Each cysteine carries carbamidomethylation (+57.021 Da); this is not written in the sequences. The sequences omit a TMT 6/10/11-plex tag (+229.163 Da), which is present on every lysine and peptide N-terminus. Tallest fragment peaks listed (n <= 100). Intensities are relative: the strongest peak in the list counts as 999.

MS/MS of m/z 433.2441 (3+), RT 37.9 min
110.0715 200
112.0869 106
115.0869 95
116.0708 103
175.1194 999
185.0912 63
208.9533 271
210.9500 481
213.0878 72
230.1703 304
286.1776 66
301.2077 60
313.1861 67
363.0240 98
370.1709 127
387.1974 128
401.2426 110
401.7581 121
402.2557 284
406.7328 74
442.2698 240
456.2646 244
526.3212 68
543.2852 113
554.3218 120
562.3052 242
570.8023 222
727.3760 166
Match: ANRPSGVPDR
Assignment confidence: 99%
Modified residues: only the fixed ones; Formula: C51[13C]4H93N18[15N]O17; Theoretical neutral mass: 1296.7101 Da; Share of listed intensity explained: 55%; Backbone bonds with an ion: 6 of 9; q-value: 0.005; Protein match: Ig lambda variable (A0A291NH85); Measured neutral mass: 1296.710 Da; Order not fixed by the main ion series: N2-R3, P4-S5, P8-D9
Explained peaks: 175.1194 is y1+ | 387.1974 is y3+ | 543.2852 is y5+ | 727.3760 is y7+ | 301.2077 is b1+ | 286.1776 is b3++ | 406.7328 is b6++ | 456.2646 is b7++ | 562.3052 is b9++ | 370.1709 is y3-NH3+ | 554.3218 is b3-NH3+ | 185.0912 is int(PS) | 213.0878 is int(PD) | 112.0869 is immonium R-NH3 | 230.1703 is tag ion

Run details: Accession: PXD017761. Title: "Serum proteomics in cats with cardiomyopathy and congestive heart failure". Sample origin: Felis catus. Conditions of this sample: material: serum. Digestion enzyme: trypsin. Instrument: Q Exactive.